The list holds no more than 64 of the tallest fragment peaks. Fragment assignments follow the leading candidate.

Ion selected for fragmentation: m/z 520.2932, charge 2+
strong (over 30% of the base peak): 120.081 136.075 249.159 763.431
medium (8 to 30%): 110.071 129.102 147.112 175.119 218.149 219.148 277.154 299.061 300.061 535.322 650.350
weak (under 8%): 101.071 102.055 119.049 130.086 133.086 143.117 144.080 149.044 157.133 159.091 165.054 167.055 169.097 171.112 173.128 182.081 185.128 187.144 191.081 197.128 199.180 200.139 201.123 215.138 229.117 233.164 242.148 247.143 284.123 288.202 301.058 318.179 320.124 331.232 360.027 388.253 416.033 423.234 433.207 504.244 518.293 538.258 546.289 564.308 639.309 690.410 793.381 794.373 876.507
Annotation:
- immonium F, 120.081
- y1-H2O, 129.102
- y1-NH3, 130.086
- immonium Y, 136.075
- int. GL-CO, 143.117
- y1, 147.112
- int. LA-CO, 157.133
- int. GL, 171.112
- int. LA, 185.128
- y2-H2O, 200.139
- y2-NH3, 201.123
- y2, 218.149
- int. ID, 229.117
- int. GLA, 242.148
- a2, 249.159
- b2, 277.154
- int. FGL, 318.179
- int. DFG, 320.124
- y3, 331.232
- y4, 388.253
- int. IDFG, 433.207
- y5-NH3, 518.293
- y5, 535.322
- y6, 650.350
- y7, 763.431
Sequences that fit:
1. YIIDFGLAK (near certain)
Chemical formula: C51H78N10O13; Precursor error: -3.0 ppm; Cleavages seen: 7 of 8; Neutral mass: 1038.572 Da; Cleavage: one end was not made by the enzyme

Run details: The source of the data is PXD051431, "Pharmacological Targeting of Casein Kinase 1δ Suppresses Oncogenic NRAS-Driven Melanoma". Sample from Homo sapiens. Recorded for this sample: material: cells; treatment: bait: FLAG-S-USP46; extract: tandem affinity purification (anti-FLAG then S-protein). The proteins had been digested by trypsin. Precursors were fragmented using HCD; instrument: Q Exactive.